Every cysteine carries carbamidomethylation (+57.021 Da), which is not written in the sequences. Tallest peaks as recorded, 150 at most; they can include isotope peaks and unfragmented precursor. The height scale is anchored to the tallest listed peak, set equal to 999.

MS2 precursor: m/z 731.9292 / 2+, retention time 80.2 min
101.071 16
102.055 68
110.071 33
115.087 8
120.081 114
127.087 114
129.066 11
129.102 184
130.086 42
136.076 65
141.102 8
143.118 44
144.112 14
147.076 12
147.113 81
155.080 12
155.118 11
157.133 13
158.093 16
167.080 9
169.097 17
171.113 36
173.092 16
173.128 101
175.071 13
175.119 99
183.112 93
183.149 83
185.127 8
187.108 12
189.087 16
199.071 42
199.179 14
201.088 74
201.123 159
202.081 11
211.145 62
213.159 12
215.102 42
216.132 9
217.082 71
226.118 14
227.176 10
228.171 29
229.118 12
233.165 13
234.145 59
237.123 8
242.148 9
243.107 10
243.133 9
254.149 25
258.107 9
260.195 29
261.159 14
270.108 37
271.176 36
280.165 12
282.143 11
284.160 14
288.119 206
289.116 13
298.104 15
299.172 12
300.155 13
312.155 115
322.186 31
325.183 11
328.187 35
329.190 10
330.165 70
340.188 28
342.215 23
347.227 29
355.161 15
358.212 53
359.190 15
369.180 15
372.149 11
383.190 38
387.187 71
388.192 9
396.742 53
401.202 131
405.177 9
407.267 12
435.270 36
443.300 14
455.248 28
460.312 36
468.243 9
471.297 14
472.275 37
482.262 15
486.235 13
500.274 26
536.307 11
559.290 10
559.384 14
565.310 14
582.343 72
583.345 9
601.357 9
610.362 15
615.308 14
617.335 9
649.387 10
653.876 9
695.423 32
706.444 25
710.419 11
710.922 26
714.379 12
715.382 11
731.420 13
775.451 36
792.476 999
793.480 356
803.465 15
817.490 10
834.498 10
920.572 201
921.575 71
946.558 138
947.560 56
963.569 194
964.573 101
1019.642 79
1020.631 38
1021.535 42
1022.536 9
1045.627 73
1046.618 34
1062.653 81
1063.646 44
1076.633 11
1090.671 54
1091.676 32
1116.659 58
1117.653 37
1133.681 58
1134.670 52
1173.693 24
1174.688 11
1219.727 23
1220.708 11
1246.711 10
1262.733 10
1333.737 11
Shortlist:
  LSEAVK(carb)PIFLFR | 90%
PTMs: carbamylation on K6 | Formula: C70H111N17O17 | Theoretical neutral mass: 1461.8344 Da | Matched intensity: 65% | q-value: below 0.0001 | Protein: Cyclic nucleotide-binding domain-containing protein (DPMN_118652, A0A9D4GKH2) | Stretches of unproven order: L1-S2
Peak labels: 102.055 (immonium E); 120.081 (immonium F); 143.118 (internal AV-CO); 158.093 (y1-NH3); 171.113 (internal AV); 173.092 (internal EA-CO); 173.128 (a2); 175.119 (y1); 183.112 (b2-H2O); 183.149 (internal PI-CO); 189.087 (internal SE-CO); 199.071 (internal SE-H2O); 201.088 (internal EA); 201.123 (b2); 211.145 (internal PI); 217.082 (internal SE); 233.165 (internal IF-CO); 261.159 (internal IF); 270.108 (internal SEA-H2O); 271.176 (internal VK(carb)); 282.143 (internal EAV-H2O); 288.119 (internal SEA); 300.155 (internal EAV); 312.155 (b3-H2O); 322.186 (y2); 330.165 (b3); 342.215 (internal AVK(carb)); 358.212 (internal PIF); 383.190 (b4-H2O); 387.187 (internal SEAV); 388.192 (internal SEAV isotope); 396.742 (y6 2+); 401.202 (b4); 435.270 (y3); 471.297 (internal PIFL); 472.275 (a5); 482.262 (b5-H2O); 500.274 (b5); 565.310 (y4-NH3); 582.343 (y4); 583.345 (y4 isotope); 695.423 (y5); 775.451 (y6-NH3); 792.476 (y6); 793.480 (y6 isotope); 946.558 (y7-NH3); 947.560 (y7-NH3 isotope); 963.569 (y7); 964.573 (y7 isotope); 1045.627 (y8-NH3); 1062.653 (y8); 1116.659 (y9-NH3); 1133.681 (y9); 1262.733 (y10)

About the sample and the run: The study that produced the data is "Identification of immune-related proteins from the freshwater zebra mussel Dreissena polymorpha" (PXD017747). Species of origin: Dreissena polymorpha. The enzyme used for digestion was trypsin. The instrument in this experiment was Q Exactive HF.